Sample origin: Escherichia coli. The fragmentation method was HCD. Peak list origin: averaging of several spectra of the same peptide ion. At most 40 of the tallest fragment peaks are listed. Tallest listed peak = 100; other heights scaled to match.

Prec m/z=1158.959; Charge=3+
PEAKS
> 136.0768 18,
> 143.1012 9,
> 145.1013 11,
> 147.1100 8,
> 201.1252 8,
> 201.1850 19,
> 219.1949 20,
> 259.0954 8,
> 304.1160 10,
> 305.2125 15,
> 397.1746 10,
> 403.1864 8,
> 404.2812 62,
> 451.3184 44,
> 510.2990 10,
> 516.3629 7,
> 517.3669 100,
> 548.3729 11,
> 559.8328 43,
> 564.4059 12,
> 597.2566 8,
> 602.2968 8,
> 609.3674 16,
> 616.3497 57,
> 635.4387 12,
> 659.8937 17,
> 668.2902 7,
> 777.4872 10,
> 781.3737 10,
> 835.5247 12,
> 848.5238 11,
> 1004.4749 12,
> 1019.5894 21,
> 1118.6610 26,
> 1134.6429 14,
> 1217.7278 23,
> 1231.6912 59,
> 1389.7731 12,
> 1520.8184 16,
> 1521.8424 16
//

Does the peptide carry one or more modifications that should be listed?
Yes, the following: an iTRAQ 8-plex tag on the N-terminus and an iTRAQ 8-plex tag on K28.

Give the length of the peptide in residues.
Residues: 28.

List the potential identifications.
[iTRAQ8plex]-VIPYAGNVVTSDIAYAFGTPPSDAEAIK[iTRAQ8plex]
Confidence: near certain, 99%
Other contenders: none close

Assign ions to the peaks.
517.3669 [b2], 404.2812 [b1], 1231.6912 [y9], 616.3497 [y9²⁺], 451.3184 [y1], 1118.6610 [b8], 1217.7278 [b9], 1019.5894 [b7], 136.0768 [imm. Y], 305.2125 [cleaved tag], 1134.6429 [y8], 1389.7731 [y11], 835.5247 [y5], 635.4387 [y3], 564.4059 [y2], 848.5238 [b5], 777.4872 [b4], 397.1746 [PPSD internal], 304.1160 [TSD internal], 597.2566 [PPSDAE internal], 602.2968 [PYAGNV internal], 201.1252 [VT internal], 403.1864 [VTSD internal]

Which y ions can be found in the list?
y1, y2, y3, y5, y8, y9 and y11.

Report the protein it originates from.
Cell division protein FtsA (ftsA, P0ABH0), residues 231 to 258.

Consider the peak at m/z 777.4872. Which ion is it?
The annotation at m/z 777.4872 is b4, which stands for the first 4 residues (VIPY), charge 1+.